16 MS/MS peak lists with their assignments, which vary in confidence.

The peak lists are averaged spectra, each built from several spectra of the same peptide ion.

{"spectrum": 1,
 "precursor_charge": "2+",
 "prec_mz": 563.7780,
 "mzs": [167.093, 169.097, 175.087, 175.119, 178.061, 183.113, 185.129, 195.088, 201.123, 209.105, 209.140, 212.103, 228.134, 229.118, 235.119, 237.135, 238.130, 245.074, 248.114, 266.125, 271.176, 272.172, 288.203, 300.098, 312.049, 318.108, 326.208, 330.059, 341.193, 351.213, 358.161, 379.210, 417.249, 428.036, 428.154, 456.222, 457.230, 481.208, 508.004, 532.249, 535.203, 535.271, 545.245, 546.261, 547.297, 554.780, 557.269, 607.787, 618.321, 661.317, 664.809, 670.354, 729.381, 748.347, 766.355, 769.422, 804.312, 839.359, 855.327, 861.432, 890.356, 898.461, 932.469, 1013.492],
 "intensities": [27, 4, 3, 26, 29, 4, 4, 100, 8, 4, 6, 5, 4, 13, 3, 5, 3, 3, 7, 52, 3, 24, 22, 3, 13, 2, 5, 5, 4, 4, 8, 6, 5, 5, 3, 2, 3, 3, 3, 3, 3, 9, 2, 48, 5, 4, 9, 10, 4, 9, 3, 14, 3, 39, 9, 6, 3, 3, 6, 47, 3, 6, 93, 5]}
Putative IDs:
1. GHALSDEEIR (prob. 99%)
Assignments: a2 167.093, y1 175.119, internal LS-H2O 183.113, internal AL 185.129, b2 195.088, internal LS 201.123, internal HA 209.105, a3 238.130, internal DE 245.074, b3-H2O 248.114, b3 266.125, y2-NH3 271.176, y2 288.203, a4 351.213, b4 379.210, y3 417.249, y9++ 535.271, y5 661.317, y6 748.347, b8 839.359, y7 861.432, y8 932.469

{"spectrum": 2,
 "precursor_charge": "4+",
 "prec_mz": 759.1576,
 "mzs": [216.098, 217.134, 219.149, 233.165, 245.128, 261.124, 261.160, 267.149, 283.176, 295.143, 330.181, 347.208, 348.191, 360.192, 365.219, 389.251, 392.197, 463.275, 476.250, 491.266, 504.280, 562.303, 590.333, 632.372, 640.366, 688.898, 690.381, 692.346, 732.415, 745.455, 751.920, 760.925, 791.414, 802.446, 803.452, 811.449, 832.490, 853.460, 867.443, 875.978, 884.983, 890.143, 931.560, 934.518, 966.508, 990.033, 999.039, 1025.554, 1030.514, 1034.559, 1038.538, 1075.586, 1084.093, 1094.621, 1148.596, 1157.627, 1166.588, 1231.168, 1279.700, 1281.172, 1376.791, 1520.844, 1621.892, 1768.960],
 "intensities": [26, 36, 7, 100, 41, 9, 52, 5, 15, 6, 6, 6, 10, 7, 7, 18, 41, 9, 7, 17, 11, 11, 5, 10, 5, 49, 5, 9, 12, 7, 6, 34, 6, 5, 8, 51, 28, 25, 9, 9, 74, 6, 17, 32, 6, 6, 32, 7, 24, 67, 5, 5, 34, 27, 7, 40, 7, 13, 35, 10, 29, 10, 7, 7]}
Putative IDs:
1. FLSQPFFVAEVFTGSPGKYVSLKDTIR (prob. 99%)
Assignments: internal SQ 216.098, internal PF-CO 217.134, a2 233.165, internal PF 245.128, b2 261.160, internal FF-CO 267.149, internal PGK 283.176, internal FF 295.143, b3-H2O 330.181, b3 348.191, y3 389.251, internal PFF 392.197, b4 476.250, internal PFFV 491.266, y4 504.280, internal PFFVA 562.303, y5 632.372, y12++ 688.898, y13++ 732.415, y6 745.455, y14-H2O++ 751.920, y14++ 760.925, y15-H2O++ 802.446, y15++ 811.449, y7 832.490, y23+++ 853.460, b7 867.443, y16-H2O++ 875.978, y16++ 884.983, y8 931.560, y17++ 934.518, b8 966.508, y18-H2O++ 990.033, y18++ 999.039, y19-H2O++ 1025.554, y19++ 1034.559, y20-NH3++ 1075.586, y20++ 1084.093, y9 1094.621, y21++ 1157.627, b10 1166.588, y22++ 1231.168, y12 1376.791, y14 1520.844, y15 1621.892, y16 1768.960

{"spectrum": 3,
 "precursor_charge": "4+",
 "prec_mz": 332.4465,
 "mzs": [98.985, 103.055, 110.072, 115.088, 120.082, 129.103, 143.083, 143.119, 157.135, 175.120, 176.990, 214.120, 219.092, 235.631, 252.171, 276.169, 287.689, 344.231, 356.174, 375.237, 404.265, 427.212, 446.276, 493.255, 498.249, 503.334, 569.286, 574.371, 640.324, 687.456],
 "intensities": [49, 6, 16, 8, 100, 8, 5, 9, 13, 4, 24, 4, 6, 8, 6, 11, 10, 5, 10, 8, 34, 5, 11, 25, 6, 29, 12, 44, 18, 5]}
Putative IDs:
1. FAHAAAAIAVTRK (prob. 99%)
Assignments: Imm-H 110.072, internal AA-CO 115.088, Imm-F 120.082, y1-H2O 129.103, internal AA 143.083, internal AAA 214.120, y4++ 252.171, y5++ 287.689, y6++ 344.231, b3 356.174, y3 404.265, b4 427.212, b5 498.249, y4 503.334, b6 569.286, y5 574.371, b7 640.324, y6 687.456

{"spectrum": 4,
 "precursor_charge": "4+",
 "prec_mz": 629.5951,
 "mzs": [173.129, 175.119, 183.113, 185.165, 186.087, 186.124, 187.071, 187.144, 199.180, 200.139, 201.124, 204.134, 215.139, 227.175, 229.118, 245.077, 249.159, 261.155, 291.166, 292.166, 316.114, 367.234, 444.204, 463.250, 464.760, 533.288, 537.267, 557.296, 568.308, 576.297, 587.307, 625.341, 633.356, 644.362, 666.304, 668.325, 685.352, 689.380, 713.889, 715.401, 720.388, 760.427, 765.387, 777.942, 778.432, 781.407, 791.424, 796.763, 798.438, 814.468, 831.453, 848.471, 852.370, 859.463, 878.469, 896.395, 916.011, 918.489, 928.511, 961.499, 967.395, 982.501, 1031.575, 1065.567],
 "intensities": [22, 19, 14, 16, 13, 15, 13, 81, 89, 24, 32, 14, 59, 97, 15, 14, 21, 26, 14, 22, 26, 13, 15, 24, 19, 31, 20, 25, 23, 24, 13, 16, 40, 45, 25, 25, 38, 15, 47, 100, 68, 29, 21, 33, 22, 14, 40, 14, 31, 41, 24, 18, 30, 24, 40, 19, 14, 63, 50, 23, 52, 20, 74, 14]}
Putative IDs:
1. GGRATGKTILNLVNAGNSASGLATSGK (prob. 90%)
Assignments: y2-H2O 186.124, y2 204.134, y3 291.166, y5 463.250, precursor-NH3++++ 625.341, y7 633.356, y8 720.388, y9 791.424

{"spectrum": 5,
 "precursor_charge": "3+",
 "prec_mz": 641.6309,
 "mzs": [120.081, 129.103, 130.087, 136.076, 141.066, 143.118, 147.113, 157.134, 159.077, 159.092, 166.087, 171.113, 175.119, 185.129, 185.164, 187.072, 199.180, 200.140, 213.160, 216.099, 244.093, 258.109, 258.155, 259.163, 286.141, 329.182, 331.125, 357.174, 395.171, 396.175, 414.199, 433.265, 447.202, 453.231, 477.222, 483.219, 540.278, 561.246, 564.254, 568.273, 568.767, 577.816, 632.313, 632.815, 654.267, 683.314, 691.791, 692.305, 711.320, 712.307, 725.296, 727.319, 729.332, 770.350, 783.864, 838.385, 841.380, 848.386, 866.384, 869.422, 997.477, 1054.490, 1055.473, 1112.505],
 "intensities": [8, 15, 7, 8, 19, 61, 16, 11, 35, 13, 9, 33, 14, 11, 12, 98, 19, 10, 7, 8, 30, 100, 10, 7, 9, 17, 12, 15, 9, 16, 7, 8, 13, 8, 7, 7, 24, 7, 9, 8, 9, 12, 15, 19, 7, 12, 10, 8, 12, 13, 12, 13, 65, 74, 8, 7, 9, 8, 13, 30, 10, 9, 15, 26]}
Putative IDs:
1. GEAVIASQDWHPANHGSF (prob. 99%)
Assignments: Imm-F 120.081, a2 159.077, Imm-W 159.092, y1 166.087, b2 187.072, b3 258.109, a4 329.182, internal SQD 331.125, b4 357.174, y4 447.202, internal PANHG 477.222, y5 561.246, internal PANHGS 564.254, y12++ 691.791, y7-H2O 711.320, y7-NH3 712.307, y13++ 727.319, y7 729.332, y14++ 783.864, y8-H2O 848.386, y8 866.384

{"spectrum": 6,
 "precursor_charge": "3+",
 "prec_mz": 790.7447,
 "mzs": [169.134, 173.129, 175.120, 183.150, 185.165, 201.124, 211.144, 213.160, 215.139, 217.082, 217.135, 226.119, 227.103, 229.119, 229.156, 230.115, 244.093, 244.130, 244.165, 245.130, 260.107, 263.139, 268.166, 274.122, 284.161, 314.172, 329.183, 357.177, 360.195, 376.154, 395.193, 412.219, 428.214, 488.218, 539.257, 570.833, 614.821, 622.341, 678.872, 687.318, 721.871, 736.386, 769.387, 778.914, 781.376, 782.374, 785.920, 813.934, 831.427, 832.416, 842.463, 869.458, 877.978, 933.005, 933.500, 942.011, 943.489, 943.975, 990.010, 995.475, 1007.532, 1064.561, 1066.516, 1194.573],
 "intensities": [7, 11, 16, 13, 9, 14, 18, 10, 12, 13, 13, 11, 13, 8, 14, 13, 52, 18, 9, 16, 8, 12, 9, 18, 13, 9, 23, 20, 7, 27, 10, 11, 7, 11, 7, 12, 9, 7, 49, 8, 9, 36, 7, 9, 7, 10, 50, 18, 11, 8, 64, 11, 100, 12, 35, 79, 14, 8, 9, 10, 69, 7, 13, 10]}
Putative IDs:
1. GADLMQALVDSELQPSRGQARK (prob. 90%)
Assignments: internal LV-CO 185.165, internal DL-CO 201.124, internal LV 213.160, internal SE 217.082, internal LM-CO 217.135, internal QP 226.119, internal DL 229.119, b3 244.093, internal LM 245.130, internal MQ 260.107, a4 329.183, b4 357.177, b5 488.218, y10++ 570.833, y12++ 678.872, b7 687.318, y13++ 736.386, y14++ 785.920, y15++ 842.463, y16++ 877.978, y17-H2O++ 933.005, y17-NH3++ 933.500, y17++ 942.011, y18++ 1007.532

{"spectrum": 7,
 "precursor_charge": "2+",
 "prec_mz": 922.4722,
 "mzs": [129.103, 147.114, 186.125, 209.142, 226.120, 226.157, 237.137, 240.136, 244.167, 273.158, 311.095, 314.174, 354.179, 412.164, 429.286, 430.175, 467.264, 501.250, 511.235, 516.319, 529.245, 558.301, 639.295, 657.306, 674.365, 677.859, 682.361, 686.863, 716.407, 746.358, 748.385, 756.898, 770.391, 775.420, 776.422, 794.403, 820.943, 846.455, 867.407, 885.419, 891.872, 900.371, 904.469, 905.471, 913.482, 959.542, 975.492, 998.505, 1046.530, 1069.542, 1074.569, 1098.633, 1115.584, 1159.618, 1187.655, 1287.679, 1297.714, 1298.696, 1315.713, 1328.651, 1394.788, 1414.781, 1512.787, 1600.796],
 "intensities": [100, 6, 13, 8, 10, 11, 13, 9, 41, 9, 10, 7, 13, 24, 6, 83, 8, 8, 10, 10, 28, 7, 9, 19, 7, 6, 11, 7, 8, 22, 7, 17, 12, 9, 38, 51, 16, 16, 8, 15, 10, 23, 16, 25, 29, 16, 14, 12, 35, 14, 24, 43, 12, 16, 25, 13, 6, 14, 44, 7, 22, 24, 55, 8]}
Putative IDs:
1. EYHVQLDIAMQSGKPK (prob. 99%)
Assignments: y1-H2O 129.103, y1 147.114, internal GK 186.125, internal HV-CO 209.142, y2-H2O 226.157, internal HV 237.137, y2 244.167, internal SGK 273.158, b3-H2O 412.164, y4 429.286, b3 430.175, a4 501.250, b4-H2O 511.235, y5 516.319, b4 529.245, b5-H2O 639.295, b5 657.306, b6 770.391, y7 775.420, y14++ 776.422, y8 846.455, b7-H2O 867.407, b7 885.419, precursor-H2O++ 913.482, y9 959.542, b8 998.505, b9 1069.542, y10 1074.569, y11 1187.655, y12-H2O 1297.714, y12-NH3 1298.696, y12 1315.713, b11 1328.651, y13 1414.781, b14 1600.796

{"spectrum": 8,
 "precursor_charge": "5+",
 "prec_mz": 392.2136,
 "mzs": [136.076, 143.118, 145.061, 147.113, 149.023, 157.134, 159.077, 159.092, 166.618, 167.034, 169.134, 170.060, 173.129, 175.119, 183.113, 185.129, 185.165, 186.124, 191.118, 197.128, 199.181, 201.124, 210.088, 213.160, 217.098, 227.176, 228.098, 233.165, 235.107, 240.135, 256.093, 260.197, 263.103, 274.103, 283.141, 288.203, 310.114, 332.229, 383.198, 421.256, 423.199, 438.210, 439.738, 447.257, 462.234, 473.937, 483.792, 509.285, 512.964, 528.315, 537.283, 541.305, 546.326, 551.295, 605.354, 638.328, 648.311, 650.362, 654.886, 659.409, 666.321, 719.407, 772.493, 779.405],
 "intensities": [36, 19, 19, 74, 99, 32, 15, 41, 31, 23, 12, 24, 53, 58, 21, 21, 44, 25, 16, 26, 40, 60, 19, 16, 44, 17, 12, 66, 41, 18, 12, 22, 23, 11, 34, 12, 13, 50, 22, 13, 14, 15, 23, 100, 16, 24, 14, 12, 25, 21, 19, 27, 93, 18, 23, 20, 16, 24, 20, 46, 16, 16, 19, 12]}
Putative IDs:
1. FDGTVEVKDGHLIVN(deam)GKK (prob. 99%)
Assignments: y1 147.113, y3++ 166.618, a2 235.107, internal DGT-H2O 256.093, b2 263.103, internal DGT 274.103, internal DGH 310.114, y3 332.229, internal GHLI 421.256, internal DGHL 423.199, internal KDGH 438.210, y4 447.257, y9++ 483.792, y14+++ 512.964, y10++ 541.305, y5 546.326, y11++ 605.354, y12++ 654.886, y6 659.409, y13++ 719.407, y7 772.493

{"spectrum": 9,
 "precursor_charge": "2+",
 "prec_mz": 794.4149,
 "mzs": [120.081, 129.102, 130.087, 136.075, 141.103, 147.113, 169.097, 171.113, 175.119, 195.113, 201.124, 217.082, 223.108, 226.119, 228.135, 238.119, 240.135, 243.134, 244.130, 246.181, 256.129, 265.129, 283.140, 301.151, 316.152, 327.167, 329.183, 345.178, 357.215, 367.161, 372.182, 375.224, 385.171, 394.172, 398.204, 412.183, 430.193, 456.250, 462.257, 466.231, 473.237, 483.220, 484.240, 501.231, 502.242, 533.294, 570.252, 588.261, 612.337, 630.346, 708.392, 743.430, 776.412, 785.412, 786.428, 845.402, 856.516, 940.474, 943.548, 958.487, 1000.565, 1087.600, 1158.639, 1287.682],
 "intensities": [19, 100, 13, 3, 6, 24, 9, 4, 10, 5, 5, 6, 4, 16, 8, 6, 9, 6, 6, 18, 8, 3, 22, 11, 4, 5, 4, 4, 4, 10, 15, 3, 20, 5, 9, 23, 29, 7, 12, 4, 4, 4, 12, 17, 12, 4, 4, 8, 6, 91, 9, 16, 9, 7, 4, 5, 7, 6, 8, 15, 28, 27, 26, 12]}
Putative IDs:
1. GDKEASGSLLPASEVK (prob. 99%)
Assignments: y1-H2O 129.102, y1-NH3 130.087, internal PA-CO 141.103, y1 147.113, internal PA 169.097, internal SL 201.124, internal SE 217.082, internal PAS-H2O 238.119, internal DK 244.130, y2 246.181, internal PAS 256.129, b3-H2O 283.140, b3 301.151, internal SEV 316.152, internal KEA 329.183, internal SGSL 345.178, y3-H2O 357.215, y3 375.224, internal PASE 385.171, b4-H2O 412.183, b4 430.193, y4 462.257, a5 473.237, b5-H2O 483.220, internal PASEV 484.240, b5 501.231, b5 iso1 502.242, y5 533.294, b6-H2O 570.252, b6 588.261, y6-H2O 612.337, y6 630.346, y14++ 708.392, y7 743.430, precursor-H2O++ 785.412, b9 845.402, y8 856.516, b10-H2O 940.474, y9 943.548, b10 958.487, y10 1000.565, y11 1087.600, y12 1158.639, y13 1287.682

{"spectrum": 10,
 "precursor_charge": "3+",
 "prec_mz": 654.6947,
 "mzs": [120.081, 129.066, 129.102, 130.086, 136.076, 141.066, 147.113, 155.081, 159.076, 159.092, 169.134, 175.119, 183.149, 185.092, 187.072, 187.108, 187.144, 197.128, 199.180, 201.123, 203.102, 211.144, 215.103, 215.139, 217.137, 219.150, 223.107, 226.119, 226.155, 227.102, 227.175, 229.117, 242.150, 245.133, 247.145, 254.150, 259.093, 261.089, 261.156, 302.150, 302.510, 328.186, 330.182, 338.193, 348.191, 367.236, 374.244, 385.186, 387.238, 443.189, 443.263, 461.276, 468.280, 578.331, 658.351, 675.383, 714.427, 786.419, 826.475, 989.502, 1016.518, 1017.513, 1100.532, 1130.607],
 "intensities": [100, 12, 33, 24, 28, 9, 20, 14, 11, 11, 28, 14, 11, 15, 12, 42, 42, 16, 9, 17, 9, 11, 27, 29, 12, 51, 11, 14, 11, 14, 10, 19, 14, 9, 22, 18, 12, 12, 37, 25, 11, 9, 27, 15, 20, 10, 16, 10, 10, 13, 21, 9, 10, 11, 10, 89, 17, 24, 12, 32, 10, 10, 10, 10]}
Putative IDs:
1. FVTILGTIQGEQPGFINK (prob. 99%)
Assignments: Imm-F 120.081, y1-H2O 129.102, y1-NH3 130.086, internal GT-H2O 141.066, y1 147.113, internal PG 155.081, internal GT 159.076, internal GE 187.072, internal TI-CO 187.144, internal TI-H2O 197.128, internal IL-CO 199.180, internal VT 201.123, internal TI 215.139, a2 219.150, internal QP 226.119, internal IL 227.175, internal IQ 242.150, b2 247.145, y2 261.156, internal PGF 302.150, b3-H2O 330.182, y6++ 338.193, b3 348.191, y3 374.244, internal QGEQ 443.189, b4-H2O 443.263, b4 461.276, y5 578.331, y6-NH3 658.351, y6 675.383, b7-H2O 714.427, y7-NH3 786.419, y9 989.502, y10-NH3 1100.532

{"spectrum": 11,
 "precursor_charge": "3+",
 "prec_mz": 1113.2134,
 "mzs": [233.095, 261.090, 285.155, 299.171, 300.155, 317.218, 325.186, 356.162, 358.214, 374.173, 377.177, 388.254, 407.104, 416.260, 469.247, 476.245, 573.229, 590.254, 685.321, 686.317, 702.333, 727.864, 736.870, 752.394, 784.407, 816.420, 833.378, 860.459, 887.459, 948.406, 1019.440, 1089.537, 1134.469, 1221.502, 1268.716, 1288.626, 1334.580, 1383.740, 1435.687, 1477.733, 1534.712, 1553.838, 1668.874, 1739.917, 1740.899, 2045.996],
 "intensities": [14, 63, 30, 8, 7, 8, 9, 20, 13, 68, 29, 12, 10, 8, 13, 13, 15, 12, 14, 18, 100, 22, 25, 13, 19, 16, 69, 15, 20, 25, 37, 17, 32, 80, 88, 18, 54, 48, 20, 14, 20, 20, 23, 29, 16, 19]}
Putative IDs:
1. FGEANAILAGDALQTLAFSILSDADMPEVSDR (prob. 90%)
Assignments: internal NAI 299.171, internal DAL 300.155, y3 377.177, y4 476.245, b6-NH3 573.229, b6 590.254, b7-H2O 685.321, b7-NH3 686.317, y6 702.333, b8 816.420, y7 833.378, b9 887.459, y8 948.406, y9 1019.440, y10 1134.469, y11 1221.502, y12 1334.580, y14 1534.712

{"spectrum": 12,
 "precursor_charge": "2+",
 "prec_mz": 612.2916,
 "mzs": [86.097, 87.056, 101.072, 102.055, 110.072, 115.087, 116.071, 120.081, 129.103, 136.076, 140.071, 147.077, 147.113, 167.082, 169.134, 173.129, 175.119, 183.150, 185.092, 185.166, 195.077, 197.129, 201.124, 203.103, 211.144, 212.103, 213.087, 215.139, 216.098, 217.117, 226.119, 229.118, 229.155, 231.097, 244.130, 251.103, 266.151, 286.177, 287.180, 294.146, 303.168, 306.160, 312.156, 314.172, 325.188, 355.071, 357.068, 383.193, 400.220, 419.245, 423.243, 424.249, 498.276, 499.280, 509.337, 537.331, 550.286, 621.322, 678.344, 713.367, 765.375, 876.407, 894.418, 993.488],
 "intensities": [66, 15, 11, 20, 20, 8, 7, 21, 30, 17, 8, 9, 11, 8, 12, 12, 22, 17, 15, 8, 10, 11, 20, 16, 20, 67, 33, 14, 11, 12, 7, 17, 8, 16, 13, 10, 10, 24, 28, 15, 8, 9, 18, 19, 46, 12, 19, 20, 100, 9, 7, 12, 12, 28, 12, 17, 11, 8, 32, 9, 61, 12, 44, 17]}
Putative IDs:
1. ETVESGAMLMR (prob. 99%)
Assignments: Imm-L/I 86.097, a1 102.055, y1 175.119, a2 203.103, b2-H2O 213.087, internal SGA 216.098, b2 231.097, y2 306.160, b3-H2O 312.156, y7++ 383.193, y3 419.245, y4 550.286, y5 621.322, y6 678.344, y7 765.375, y8-H2O 876.407, y8 894.418, y9 993.488

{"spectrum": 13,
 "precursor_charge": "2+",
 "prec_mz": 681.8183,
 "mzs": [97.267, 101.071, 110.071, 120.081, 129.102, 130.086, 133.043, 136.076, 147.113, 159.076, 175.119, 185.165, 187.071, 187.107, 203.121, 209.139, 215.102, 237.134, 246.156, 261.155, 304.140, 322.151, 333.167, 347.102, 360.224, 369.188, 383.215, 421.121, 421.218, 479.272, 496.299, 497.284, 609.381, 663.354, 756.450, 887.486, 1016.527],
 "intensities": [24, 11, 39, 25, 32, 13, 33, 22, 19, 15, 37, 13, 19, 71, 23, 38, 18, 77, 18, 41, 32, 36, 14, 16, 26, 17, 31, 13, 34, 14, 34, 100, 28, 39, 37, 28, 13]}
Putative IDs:
1. GEC(cam)EMFIIHAR (prob. 99%)
Assignments: Imm-H 110.071, Imm-F 120.081, Imm-C(cam) 133.043, a2 159.076, y1 175.119, b2 187.071, y2 246.156, b3 347.102, y3 383.215, internal C(cam)EM 421.121, y4-NH3 479.272, y4 496.299, y5 609.381, y6 756.450, y7 887.486, y8 1016.527

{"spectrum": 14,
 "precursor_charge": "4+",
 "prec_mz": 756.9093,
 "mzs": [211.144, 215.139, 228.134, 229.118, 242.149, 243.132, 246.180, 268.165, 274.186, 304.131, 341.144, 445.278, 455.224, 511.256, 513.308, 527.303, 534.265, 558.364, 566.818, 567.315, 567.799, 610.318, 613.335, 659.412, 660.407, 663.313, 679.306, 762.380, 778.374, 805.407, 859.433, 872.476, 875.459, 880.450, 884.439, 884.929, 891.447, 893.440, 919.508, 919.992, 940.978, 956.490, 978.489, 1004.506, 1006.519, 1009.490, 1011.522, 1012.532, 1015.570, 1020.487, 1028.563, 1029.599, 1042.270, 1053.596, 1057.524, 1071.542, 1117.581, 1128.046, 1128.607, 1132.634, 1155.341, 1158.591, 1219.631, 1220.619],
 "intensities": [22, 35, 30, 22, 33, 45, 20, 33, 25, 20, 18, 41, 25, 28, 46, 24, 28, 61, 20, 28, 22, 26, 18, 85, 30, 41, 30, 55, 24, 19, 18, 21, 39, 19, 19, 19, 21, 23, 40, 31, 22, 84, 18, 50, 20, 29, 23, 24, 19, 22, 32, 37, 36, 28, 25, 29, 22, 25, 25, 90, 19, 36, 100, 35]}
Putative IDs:
1. GAIFIEQISEVPDGAILIFSAHGVSQAVR (prob. 60%)
2. something else (prob. 40%)
Assignments: b3 242.149, y2 274.186, y18+++ 613.335, b8 872.476, y18++ 919.508, y10 1011.522, y10 iso1 1012.532, b10-NH3 1071.542, y11 1158.591

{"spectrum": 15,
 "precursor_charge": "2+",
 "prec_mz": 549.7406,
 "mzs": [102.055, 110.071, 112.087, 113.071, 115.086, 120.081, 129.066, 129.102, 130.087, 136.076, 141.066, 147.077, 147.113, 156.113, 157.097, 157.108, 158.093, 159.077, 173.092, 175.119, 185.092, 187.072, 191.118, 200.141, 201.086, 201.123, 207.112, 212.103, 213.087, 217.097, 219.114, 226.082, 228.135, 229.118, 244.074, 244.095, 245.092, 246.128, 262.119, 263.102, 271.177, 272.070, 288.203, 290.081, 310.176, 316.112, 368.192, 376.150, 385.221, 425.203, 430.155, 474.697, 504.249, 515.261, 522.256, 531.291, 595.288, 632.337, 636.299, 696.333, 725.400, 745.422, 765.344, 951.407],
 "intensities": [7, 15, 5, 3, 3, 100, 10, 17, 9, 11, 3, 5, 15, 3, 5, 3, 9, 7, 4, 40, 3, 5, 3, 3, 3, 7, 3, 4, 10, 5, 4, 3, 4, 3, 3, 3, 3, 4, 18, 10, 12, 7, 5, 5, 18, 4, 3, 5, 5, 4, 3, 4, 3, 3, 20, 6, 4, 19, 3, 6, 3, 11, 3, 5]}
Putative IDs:
1. FN(deam)AENPDYK (prob. 98%)
Assignments: Imm-E 102.055, Imm-F 120.081, y1-H2O 129.102, y1-NH3 130.087, Imm-Y 136.076, y1 147.113, b2-H2O 245.092, b2 263.102, y2 310.176, internal N(deam)AE 316.112, internal PDY 376.150, y3 425.203, internal N(deam)AEN 430.155, y4-H2O 504.249, y4 522.256, y5 636.299, y6 765.344, y8 951.407

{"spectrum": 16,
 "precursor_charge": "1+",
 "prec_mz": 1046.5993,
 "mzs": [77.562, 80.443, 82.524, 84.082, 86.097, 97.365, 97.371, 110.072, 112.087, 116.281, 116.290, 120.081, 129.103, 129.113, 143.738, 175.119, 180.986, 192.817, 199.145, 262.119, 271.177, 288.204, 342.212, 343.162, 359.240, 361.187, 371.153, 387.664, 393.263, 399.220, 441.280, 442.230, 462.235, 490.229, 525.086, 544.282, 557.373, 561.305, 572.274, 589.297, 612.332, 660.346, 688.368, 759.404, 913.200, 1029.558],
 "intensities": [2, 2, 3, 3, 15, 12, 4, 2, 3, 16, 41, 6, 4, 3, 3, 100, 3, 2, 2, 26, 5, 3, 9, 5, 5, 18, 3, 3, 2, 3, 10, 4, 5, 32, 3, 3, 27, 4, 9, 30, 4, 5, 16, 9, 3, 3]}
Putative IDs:
1. FNVEVVAIR (prob. 99%)
Assignments: Imm-L/I 86.097, Imm-R-NH3 112.087, Imm-F 120.081, Imm-R 129.113, y1 175.119, internal VV 199.145, b2 262.119, y2 288.204, internal NVE 343.162, y3 359.240, b3 361.187, internal EVVA 399.220, y4-NH3 441.280, internal NVEV 442.230, a4 462.235, b4 490.229, y5 557.373, a5 561.305, b5-NH3 572.274, b5 589.297, b6 688.368, b7 759.404

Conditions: The sample under study is from Escherichia coli. MS2 fragmentation method: HCD.